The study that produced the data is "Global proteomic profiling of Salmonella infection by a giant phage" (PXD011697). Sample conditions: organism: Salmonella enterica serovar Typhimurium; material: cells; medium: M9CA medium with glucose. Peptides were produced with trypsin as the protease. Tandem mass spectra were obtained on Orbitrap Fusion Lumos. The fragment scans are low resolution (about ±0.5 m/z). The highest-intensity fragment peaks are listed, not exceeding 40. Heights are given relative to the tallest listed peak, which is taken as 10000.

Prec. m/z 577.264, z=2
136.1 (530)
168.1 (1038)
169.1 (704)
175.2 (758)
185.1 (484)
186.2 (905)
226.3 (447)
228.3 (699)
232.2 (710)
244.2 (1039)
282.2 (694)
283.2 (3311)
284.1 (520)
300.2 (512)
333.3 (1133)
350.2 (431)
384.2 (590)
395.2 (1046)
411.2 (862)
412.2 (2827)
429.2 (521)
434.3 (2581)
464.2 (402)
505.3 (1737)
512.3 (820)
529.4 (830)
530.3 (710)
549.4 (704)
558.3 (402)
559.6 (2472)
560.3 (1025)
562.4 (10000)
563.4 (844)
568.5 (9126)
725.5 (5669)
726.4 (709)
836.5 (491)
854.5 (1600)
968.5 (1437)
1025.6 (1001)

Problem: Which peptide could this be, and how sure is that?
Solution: QGNEYGATTGR
Confidence: secure

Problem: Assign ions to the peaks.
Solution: 136.1 imm(Y); 168.1 b2-H2O; 175.2 y1; 186.2 b2; 232.2 y2; 244.2 y5-H2O(2+); 282.2 b3-H2O; 283.2 b3-NH3; 300.2 b3; 333.3 y3; 411.2 b4-H2O; 412.2 b4-NH3; 429.2 b4; 434.3 y4; 505.3 y5; 562.4 y6; 563.4 y6 M+1; 568.5 prec-H2O(2+); 725.5 y7; 726.4 y7 M+1; 836.5 y8-H2O; 854.5 y8; 968.5 y9; 1025.6 y10

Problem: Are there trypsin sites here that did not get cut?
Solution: No site was missed.

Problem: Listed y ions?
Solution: y1, y2, y3, y4, y5, y6, y7, y8, y9 and y10.

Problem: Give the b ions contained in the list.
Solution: b2, b3 and b4.

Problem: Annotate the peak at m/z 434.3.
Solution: At m/z 434.3 the ion is y4, which denotes the last 4 residues (TTGR), charge 1+.